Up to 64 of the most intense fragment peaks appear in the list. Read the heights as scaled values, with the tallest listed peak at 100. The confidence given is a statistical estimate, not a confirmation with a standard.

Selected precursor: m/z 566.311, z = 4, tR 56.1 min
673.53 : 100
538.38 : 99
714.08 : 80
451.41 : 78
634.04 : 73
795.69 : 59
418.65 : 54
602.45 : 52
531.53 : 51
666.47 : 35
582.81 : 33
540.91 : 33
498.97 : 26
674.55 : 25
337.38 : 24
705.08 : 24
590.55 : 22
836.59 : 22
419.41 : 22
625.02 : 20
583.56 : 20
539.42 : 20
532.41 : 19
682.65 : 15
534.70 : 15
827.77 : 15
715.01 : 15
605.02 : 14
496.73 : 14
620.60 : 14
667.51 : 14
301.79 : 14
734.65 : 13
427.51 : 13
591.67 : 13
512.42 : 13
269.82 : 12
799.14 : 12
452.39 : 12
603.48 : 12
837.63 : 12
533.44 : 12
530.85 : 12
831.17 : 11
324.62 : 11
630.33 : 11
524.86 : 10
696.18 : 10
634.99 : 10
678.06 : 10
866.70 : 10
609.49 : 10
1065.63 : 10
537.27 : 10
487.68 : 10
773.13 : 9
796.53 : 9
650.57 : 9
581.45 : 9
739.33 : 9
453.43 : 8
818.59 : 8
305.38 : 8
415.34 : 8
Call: [iTRAQ8plex]-LIAAYC[Carbamidomethyl]SVGDIEGASK[iTRAQ8plex], very high
Modifications: an iTRAQ 8-plex tag on the N-terminus, carbamidomethylation on C6 and an iTRAQ 8-plex tag on K16
Formula: C85[13C]14H164N24[15N]2O31S
Theoretical neutral mass: 2261.2187 Da
Explained intensity: 68%
Bond coverage: 14 of 15
Protein match: Leucine-rich PPR motif-containing protein, mitochondrial (Lrpprc, Q5SGE0)
Residues: 202-217
What each peak is: [(269.82, "y2(2+)"), (305.38, "y3(2+)"), (451.41, "y1"), (452.39, "y1 13C"), (512.42, "y7(2+)"), (531.53, "b2"), (532.41, "b2 13C"), (538.38, "y2"), (539.42, "y2 13C"), (540.91, "y8(2+)"), (582.81, "b8-18(2+)"), (590.55, "y9(2+)"), (602.45, "b3"), (603.48, "b3 13C"), (609.49, "y3"), (620.60, "b9(2+)"), (634.04, "y10(2+)"), (666.47, "y4"), (667.51, "y4 13C"), (673.53, "b4"), (674.55, "b4 13C"), (678.06, "b10(2+)"), (714.08, "y11(2+)"), (734.65, "b11(2+)"), (795.69, "y12(2+)"), (799.14, "b12(2+)"), (827.77, "b13(2+)"), (831.17, "y13(2+)"), (836.59, "b5"), (837.63, "b5 13C"), (866.70, "y14(2+)"), (1065.63, "b7-18")]

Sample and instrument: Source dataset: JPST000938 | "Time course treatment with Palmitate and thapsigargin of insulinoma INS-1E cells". Source species: Rattus rattus. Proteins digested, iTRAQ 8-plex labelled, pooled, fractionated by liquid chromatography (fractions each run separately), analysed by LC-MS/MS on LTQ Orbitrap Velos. Sample conditions: material: INS-1E insulinoma cells; strain: INS-1E. The digest was prepared with trypsin. Fragmentation: CID; instrument: LTQ Orbitrap Velos. Fragment m/z values are accurate only to about 0.5.